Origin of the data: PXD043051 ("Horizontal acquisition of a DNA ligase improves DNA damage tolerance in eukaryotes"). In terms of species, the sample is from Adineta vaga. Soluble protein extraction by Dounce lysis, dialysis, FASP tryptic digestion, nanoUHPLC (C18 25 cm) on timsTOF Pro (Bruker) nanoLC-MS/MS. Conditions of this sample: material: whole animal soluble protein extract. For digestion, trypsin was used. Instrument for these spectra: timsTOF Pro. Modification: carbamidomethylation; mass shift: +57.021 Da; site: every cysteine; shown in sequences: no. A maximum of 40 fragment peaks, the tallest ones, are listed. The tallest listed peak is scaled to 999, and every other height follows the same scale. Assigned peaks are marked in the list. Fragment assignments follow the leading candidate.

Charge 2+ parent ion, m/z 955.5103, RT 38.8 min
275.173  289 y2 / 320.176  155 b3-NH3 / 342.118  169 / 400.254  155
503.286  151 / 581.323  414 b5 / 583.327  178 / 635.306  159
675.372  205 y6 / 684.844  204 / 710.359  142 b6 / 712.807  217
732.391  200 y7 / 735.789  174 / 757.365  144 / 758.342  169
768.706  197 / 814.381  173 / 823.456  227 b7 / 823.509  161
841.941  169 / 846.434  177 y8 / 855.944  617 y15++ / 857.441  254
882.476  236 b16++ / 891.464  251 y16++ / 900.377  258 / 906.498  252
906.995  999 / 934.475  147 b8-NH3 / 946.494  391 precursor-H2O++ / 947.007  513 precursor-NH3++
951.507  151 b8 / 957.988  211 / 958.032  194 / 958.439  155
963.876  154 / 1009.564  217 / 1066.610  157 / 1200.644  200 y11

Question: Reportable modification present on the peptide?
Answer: No.

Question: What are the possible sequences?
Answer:
#1 KAHLMEIQLNGGTIEQK 99%

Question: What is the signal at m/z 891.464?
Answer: Ion: y16++. m/z: 891.464. Corresponds to the last 16 residues (AHLMEIQLNGGTIEQK), charge 2+.

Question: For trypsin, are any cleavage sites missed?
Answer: Missed after K1; count 1.

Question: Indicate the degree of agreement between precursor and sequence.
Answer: Theory gives m/z 955.5118; the error is then -1.6 ppm.